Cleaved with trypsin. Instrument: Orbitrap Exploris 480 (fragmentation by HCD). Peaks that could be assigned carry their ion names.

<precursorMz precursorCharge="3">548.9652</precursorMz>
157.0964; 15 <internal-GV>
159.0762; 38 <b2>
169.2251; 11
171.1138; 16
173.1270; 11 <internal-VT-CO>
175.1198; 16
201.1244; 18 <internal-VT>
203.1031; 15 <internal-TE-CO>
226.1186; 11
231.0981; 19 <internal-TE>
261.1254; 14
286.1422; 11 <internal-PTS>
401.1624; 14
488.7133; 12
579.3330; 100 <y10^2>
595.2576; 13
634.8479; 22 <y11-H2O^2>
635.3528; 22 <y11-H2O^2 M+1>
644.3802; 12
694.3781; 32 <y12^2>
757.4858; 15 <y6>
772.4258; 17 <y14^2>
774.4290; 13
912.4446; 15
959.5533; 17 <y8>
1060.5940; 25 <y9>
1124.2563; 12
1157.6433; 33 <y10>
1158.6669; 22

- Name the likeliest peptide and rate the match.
  TGVTEPTSDILREVK, 0.99

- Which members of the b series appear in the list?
  b2.

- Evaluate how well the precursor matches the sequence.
  That is an error of +0.5 ppm, since the calculated m/z is 548.9649.